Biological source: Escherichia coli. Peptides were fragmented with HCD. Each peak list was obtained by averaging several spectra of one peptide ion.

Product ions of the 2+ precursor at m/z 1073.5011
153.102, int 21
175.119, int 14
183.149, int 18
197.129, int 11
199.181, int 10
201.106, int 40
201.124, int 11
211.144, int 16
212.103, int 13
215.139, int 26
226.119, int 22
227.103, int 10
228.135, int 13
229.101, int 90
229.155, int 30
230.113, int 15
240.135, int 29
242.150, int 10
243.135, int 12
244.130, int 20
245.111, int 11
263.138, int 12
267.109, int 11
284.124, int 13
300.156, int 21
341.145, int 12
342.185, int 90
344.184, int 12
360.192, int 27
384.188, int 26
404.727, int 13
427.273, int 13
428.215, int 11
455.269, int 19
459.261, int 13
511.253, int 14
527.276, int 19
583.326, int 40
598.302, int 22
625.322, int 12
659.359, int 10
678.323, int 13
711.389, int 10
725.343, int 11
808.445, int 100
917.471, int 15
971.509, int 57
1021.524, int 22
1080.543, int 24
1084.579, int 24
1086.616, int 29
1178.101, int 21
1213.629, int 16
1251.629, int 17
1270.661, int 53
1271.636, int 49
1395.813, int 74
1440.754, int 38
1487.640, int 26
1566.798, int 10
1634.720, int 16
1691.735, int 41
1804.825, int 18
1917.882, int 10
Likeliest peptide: PMLLGFSESSYQQFFHEV
ID confidence: high, 90%
Modifications: none
Formula: C100H140N22O29S
Calculated mass: 2144.9877 Da
Explained intensity: 26%
Backbone bonds with an ion: 7 of 17
Explained peaks: y3 (384.188); y5 (678.323); y12 (1487.640); y13 (1634.720); y14 (1691.735); y15 (1804.825); b2 (229.101); b3 (342.185); b4 (455.269); b6 (659.359); a2 (201.106); a4 (427.273)